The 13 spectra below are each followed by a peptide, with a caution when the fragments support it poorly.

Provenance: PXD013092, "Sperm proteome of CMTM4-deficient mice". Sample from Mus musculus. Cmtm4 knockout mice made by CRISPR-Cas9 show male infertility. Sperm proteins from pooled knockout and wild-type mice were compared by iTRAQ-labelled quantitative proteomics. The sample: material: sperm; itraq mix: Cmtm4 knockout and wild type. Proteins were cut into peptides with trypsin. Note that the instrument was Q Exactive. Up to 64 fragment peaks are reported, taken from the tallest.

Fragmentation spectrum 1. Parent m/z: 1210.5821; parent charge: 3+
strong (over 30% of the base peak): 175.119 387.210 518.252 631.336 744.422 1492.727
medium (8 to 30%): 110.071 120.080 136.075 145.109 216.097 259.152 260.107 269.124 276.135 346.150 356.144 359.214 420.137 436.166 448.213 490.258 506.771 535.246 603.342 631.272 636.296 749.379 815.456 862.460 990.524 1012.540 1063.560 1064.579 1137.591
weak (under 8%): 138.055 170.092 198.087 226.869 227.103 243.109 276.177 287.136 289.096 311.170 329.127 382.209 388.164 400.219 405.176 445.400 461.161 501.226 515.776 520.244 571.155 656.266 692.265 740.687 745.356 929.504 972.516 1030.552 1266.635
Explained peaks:
- imm. H, 110.071
- imm. F, 120.080
- imm. Y, 136.075
- tag ion, 145.109
- y1, 175.119
- y4-NH3++, 216.097
- internal PE, 227.103
- b1, 259.152
- internal QM, 260.107
- internal ANT-H2O, 269.124
- internal FQ, 276.135
- internal ANT, 287.136
- internal QC(+57.02), 289.096
- internal PEE, 356.144
- a2, 359.214
- b2, 387.210
- internal QC(+57.02)V, 388.164
- internal LANT, 400.219
- internal EFQ, 405.176
- internal C(+57.02)VC(+57.02), 420.137
- internal FQC(+57.02), 436.166
- y4, 448.213
- internal C(+57.02)YH, 461.161
- a3, 490.258
- b3-NH3, 501.226
- b3, 518.252
- y5, 535.246
- a4, 603.342
- internal PEEFQ, 631.272
- b4, 631.336
- y6, 636.296
- b5, 744.422
- y7, 749.379
- b6, 815.456
- y8, 862.460
- b7, 929.504
- y9-H2O, 972.516
- y9, 990.524
- b8-H2O, 1012.540
- b8, 1030.552
- y10, 1137.591
- y11, 1266.635
- y13, 1492.727
Rank 1: (+144.10)-NQMILANTLFQC(+57.02)VC(+57.02)YHPEEFQIITSGTDR
ID confidence: 99%

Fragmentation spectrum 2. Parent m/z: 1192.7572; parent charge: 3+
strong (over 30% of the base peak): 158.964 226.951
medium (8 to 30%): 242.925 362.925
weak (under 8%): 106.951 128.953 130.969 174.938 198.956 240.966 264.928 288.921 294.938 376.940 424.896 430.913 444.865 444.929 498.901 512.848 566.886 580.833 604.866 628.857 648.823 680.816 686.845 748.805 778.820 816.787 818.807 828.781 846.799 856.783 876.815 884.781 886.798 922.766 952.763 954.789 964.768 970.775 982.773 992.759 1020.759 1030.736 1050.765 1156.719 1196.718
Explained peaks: none made
Rank 1: no peptide assigned

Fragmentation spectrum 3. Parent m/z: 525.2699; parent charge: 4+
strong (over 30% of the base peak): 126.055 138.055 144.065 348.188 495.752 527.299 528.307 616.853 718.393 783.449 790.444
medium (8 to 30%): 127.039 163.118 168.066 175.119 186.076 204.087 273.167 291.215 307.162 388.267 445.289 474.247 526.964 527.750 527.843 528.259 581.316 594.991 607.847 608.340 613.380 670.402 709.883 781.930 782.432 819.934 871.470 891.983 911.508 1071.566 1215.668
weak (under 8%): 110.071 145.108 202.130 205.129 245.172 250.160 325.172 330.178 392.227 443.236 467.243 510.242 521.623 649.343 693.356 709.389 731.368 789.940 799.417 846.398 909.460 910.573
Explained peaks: none made
Rank 1: no confident match

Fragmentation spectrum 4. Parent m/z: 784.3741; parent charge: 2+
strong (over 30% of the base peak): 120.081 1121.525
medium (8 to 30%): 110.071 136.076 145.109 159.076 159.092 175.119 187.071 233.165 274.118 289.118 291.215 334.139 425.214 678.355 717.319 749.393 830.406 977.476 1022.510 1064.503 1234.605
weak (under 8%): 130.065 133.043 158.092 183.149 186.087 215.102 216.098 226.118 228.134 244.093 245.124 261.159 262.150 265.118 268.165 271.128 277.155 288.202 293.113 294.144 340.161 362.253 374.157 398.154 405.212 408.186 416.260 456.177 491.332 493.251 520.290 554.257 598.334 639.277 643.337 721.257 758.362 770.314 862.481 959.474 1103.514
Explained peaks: none made
Rank 1: no peptide assigned

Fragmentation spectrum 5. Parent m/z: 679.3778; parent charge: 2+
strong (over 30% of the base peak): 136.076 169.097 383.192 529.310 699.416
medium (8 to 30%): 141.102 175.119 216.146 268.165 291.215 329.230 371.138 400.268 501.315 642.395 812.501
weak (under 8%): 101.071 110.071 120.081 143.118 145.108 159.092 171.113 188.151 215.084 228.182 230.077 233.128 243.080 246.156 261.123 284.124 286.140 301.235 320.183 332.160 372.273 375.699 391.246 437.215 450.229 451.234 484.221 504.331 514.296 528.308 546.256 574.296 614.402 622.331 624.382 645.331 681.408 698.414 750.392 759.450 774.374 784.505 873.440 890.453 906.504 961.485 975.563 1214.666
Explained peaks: none made
Rank 1: unidentified

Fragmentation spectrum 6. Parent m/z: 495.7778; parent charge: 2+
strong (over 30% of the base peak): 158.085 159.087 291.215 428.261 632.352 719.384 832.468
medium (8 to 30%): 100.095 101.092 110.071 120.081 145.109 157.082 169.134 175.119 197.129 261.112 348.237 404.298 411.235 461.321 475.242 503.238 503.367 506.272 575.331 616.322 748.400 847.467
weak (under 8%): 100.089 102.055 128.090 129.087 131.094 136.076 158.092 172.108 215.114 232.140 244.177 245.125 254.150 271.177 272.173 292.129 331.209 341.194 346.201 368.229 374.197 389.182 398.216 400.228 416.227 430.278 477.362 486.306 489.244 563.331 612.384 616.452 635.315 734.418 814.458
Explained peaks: none made
Rank 1: none found

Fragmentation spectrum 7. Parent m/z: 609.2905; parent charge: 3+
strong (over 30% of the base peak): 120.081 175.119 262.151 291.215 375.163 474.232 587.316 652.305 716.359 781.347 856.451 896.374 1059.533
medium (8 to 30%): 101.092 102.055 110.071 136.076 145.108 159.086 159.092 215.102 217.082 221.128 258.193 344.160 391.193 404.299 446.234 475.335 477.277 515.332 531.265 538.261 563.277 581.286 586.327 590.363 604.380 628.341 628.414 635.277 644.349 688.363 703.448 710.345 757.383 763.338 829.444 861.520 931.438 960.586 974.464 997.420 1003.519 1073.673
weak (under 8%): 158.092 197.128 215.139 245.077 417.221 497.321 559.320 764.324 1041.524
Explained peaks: none made
Rank 1: none found

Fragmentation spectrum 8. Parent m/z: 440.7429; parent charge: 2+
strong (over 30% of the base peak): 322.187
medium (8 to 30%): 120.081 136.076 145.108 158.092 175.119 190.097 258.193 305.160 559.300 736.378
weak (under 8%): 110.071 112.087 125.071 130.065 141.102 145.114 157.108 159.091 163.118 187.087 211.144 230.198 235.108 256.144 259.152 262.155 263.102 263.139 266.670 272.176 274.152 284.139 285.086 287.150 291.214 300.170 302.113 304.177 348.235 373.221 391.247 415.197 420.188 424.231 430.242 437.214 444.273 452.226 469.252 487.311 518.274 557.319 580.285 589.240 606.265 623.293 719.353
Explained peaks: none made
Rank 1: no reliable match

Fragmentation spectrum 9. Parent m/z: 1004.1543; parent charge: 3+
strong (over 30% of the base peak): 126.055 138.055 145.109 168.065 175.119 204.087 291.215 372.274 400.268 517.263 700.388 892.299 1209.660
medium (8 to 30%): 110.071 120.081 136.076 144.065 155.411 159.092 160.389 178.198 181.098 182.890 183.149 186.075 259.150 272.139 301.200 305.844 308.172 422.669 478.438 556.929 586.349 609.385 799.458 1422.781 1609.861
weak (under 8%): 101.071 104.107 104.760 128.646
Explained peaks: none made
Rank 1: unassigned

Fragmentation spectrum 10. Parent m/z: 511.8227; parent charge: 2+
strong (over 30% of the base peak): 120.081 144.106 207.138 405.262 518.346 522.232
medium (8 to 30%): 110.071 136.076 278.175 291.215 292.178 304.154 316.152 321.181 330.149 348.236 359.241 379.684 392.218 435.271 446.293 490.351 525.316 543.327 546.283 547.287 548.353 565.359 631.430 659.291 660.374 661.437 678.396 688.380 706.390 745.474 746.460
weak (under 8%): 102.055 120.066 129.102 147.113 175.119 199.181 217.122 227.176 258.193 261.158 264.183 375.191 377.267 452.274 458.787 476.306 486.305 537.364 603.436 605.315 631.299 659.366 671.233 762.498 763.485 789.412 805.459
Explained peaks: none made
Rank 1: not identified

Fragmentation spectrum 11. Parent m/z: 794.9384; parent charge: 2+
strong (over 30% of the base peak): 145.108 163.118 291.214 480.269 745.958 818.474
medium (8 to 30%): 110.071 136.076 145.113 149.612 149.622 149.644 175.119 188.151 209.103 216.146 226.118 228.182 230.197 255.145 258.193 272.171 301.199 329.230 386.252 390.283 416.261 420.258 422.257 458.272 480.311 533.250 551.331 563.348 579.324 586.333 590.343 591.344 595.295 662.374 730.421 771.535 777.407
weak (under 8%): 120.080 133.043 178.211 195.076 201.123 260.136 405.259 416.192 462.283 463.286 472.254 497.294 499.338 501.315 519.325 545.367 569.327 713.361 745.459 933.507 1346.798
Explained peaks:
- tag ion, 145.108
- a1, 188.151
- b1, 216.146
- y1, 291.214
- b2, 329.230
- y2, 390.283
- b3, 458.272
- y3-H2O, 501.315
- y3, 519.325
- b4, 586.333
- y6, 818.474
Rank 1: (+144.10)-ALEQANGELEVK(+144.10)
ID confidence: 85%

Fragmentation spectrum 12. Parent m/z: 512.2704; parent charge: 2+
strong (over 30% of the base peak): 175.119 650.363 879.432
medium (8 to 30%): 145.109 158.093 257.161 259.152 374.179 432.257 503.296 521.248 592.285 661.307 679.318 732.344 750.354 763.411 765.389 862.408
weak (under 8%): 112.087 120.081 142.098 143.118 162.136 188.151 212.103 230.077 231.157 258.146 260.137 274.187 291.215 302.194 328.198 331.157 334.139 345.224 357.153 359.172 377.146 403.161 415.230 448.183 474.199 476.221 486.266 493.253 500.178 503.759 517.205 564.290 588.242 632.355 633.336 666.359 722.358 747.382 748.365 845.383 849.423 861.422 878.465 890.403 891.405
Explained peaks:
- imm. R-NH3, 112.087
- tag ion, 145.109
- y1-NH3, 158.093
- y1, 175.119
- y2-NH3, 257.161
- internal SAV, 258.146
- y2, 274.187
- y3-NH3, 328.198
- b4-H2O++, 331.157
- y3, 345.224
- y4-NH3, 415.230
- y4, 432.257
- precursor-NH3++, 503.759
- a3, 564.290
- b3, 592.285
- b4-H2O, 661.307
- b4, 679.318
- a5, 722.358
- b5-H2O, 732.344
- b5, 750.354
- b6, 849.423
Rank 1: (+144.10)-MC(+57.02)RSAVR
ID confidence: 30%
Runners-up: (+144.10)-QYQDAVR 25%

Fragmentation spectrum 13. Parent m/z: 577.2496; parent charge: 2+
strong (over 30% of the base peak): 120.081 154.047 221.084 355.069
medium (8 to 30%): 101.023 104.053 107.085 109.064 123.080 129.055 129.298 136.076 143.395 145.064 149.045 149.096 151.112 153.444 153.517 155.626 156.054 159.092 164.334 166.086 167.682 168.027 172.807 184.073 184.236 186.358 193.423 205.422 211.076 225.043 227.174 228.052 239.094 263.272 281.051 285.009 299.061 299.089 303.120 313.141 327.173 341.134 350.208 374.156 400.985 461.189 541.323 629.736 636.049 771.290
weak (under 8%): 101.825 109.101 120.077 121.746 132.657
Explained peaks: none made
Rank 1: unidentified